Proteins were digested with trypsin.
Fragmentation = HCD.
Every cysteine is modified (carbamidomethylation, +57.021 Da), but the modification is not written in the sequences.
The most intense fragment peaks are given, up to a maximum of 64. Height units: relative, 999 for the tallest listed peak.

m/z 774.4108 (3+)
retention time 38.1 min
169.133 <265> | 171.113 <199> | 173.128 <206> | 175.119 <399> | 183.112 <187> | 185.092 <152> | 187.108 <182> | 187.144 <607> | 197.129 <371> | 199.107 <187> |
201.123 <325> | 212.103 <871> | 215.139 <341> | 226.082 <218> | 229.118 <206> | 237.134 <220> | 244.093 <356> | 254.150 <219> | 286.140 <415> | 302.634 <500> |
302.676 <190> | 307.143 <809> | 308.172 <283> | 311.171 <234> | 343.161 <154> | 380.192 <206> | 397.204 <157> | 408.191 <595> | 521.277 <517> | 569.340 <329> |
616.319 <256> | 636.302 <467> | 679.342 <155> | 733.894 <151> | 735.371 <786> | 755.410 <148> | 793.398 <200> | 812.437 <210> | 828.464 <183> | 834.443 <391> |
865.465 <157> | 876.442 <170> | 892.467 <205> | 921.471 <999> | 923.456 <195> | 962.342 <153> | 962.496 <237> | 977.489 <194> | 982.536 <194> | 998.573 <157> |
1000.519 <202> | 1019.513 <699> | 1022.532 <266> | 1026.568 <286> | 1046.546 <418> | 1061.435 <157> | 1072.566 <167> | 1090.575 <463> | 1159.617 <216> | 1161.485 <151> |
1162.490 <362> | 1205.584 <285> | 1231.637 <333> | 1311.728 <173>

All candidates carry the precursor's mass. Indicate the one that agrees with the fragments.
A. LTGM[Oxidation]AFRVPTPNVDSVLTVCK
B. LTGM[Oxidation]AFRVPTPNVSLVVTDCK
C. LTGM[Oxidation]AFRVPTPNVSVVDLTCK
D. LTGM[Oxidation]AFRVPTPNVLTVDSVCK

Best fit: C
b and y ions matched in the spectrum: 9 for A, 10 for B, 14 for C and 9 for D.

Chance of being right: 0.90
What each peak is:
- 307.14: y2
- 408.19: y3
- 521.28: y4
- 636.30: y5
- 735.37: y6
- 834.44: y7
- 921.47: y8
- 1231.64: y11
- 616.32: y11++
- 215.14: b2
- 793.40: b7
- 397.20: b7++
- 892.47: b8
- 1090.58: b10
- 197.13: b2-H2O
- 254.15: b3-H2O
- 1026.57: b10-CH4SO
- 1072.57: b10-H2O
- 187.14: a2
- 171.11: int PT-CO
- 187.11: int VS
- 199.11: int PT
- 201.12: int DL-CO
- 212.10: int PN
- 229.12: int DL
- 311.17: int PNV